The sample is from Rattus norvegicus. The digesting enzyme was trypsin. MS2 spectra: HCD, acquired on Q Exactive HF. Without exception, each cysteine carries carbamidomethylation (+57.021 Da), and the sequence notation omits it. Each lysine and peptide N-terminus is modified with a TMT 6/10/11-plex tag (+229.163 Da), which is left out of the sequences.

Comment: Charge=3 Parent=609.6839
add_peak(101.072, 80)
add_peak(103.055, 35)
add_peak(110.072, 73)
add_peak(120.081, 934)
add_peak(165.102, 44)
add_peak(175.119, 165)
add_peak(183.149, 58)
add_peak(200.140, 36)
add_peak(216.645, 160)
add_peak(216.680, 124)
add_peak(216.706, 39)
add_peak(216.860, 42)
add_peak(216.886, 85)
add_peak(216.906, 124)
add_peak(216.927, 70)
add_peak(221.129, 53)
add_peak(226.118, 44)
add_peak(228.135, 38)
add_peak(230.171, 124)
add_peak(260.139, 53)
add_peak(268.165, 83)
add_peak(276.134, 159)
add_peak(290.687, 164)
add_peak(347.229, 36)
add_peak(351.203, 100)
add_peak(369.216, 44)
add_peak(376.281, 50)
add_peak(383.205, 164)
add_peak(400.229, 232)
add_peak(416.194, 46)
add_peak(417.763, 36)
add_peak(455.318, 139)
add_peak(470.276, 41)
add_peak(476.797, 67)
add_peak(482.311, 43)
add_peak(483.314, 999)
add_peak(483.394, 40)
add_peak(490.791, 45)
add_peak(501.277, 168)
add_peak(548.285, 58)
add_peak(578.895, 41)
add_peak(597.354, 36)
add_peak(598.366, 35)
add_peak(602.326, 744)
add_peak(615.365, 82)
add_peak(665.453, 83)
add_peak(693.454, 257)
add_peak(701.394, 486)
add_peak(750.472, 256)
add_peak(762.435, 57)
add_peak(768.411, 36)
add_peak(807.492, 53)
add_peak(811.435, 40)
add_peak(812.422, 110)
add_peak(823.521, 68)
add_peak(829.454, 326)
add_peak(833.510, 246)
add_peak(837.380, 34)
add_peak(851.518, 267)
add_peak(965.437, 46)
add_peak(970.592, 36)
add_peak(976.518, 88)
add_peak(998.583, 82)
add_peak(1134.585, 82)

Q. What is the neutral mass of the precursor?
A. 1826.030 Da, i.e. (m/z − 1.00728) × 3.

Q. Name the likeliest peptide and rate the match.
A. GPVPLGTFQVTTPQR (0.99)

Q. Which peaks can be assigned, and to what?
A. {"imm(Q)": 101.072, "imm(F)": 120.081, "y1": 175.119, "int(QV-CO)": 200.140, "int(PQ)": 226.118, "int(QV)": 228.135, "tag ion": 230.171, "int(PLG)": 268.165, "int(FQ)": 276.134, "y6²⁺": 351.203, "int(PLGT)": 369.216, "y3-NH3": 383.205, "y3": 400.229, "a3": 455.318, "b3": 483.314, "y4": 501.277, "y5": 602.326, "a5": 665.453, "b5": 693.454, "y6": 701.394, "b6": 750.472, "y7-H2O": 811.435, "y7-NH3": 812.422, "a7": 823.521, "y7": 829.454, "b7-H2O": 833.510, "b7": 851.518, "a8": 970.592, "y8": 976.518, "b8": 998.583, "y10": 1134.585}